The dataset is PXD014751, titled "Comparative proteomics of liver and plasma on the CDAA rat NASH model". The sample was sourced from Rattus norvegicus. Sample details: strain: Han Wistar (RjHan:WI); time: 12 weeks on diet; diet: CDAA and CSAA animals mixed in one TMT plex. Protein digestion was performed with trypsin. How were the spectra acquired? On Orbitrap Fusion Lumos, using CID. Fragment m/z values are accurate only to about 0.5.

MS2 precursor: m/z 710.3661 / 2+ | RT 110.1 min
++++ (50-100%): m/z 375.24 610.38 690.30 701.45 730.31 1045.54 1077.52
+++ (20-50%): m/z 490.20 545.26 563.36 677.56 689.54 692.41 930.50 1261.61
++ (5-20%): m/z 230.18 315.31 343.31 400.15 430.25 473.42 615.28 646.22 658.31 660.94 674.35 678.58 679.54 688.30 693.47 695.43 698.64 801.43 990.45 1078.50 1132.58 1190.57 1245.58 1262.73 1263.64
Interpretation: (tmt)-LSANDAEDSLR (confident, 99%)
Chemical formula: C55[13C]4H99N16[15N]O23
Monoisotopic mass: 1418.7204 Da
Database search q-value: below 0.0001
Organism: Rattus norvegicus
Observed mass: 1418.718 Da
Residues whose order the peaks leave open: A3-N4
Matched peaks: 315.31 (a_1); 343.31 (b_1); 375.24 (y_3); 430.25 (b_2); 473.42 (a_3); 490.20 (y_4); 615.28 (b_4); 690.30 (y_6); 701.45 (precursor-H2O^2); 730.31 (b_5); 801.43 (b_6); 930.50 (b_7); 990.45 (y_9); 1045.54 (b_8); 1077.52 (y_10); 1078.50 (y_10 iso1); 1132.58 (b_9); 1245.58 (b_10)